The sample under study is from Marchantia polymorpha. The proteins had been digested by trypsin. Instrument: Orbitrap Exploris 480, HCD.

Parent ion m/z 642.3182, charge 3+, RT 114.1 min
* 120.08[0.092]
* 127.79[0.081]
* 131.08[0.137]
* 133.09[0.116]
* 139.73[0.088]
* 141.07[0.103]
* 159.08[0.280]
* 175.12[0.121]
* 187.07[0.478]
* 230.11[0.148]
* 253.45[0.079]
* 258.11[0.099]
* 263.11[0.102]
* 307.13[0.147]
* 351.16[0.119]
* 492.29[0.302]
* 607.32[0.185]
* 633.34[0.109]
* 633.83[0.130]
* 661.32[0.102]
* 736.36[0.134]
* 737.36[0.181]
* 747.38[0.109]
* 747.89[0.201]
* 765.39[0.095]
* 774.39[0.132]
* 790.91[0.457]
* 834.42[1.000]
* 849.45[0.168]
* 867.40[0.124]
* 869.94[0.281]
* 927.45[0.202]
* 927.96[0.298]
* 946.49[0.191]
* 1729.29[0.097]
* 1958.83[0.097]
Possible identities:
#1 AN[+0.9840]ASSLDRYPLEDLFGR (prob. 99%)
Mods: deamidation on N2 | Molecular formula: C84H129N23O29 | Calculated monoisotopic mass: 1923.9327 Da | Precursor error: +0.1 ppm | Explained intensity: 72% | Bonds covered: 12 of 16 | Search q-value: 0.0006 | Protein: Remorin C-terminal domain-containing protein (MARPO_0109s0057, A0A2R6WCS5) | Residues: 563-579 | Organism: Marchantia polymorpha | Precursor neutral mass: 1923.933 Da | Residues the ladder does not order: L6-D7, R8-Y9, L14-G16
Fragment annotation: 120.08 (immonium F) | 159.08 (a2) | 175.12 (y1) | 187.07 (b2) | 230.11 (a3) | 258.11 (b3) | 492.29 (y4) | 607.32 (y5) | 633.34 (y10 2+) | 633.83 (y10 2+ iso1) | 736.36 (y6) | 747.38 (y12 2+) | 790.91 (y13 2+) | 834.42 (y14 2+) | 849.45 (y7) | 867.40 (b16-NH3 2+) | 869.94 (y15 2+) | 927.45 (y16 2+) | 927.96 (y16 2+ iso1) | 946.49 (y8)